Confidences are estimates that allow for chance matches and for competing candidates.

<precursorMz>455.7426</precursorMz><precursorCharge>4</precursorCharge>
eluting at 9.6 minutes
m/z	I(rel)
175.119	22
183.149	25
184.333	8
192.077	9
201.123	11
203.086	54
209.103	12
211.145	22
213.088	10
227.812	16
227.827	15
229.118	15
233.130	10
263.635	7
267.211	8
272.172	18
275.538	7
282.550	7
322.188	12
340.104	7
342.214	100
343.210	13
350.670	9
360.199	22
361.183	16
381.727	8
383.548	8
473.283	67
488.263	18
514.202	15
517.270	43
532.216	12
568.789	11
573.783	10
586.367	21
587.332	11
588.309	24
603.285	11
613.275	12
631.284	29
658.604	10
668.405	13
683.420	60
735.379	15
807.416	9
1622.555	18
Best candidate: MRISVPTEVKNNEFR
Estimated confidence: fairly confident, 90%
Mods: none; Calculated monoisotopic mass: 1818.9411 Da; Precursor error: +0.1 ppm; Intensity explained: 11%; Bonds covered: 7 of 14; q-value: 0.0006; Neutral mass: 1818.941 Da; Order not fixed by the main ion series: M1-I3, T7-V9, K10-E13
Annotated peaks:
175.119  y(1)
322.188  y(2)
807.416  y(6)
568.789  y(9)(2+)
201.123  b(3)(2+)
488.263  b(4)
587.332  b(5)

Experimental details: Conditions of this sample: material: bacterial colonies isolated from retail chicken meat; medium: selective agar, microaerobic, 37 °C; extract: whole-cell lysate, in-gel trypsin digest. Enzyme used for proteolysis: trypsin. Source instrument: Orbitrap Exploris 240.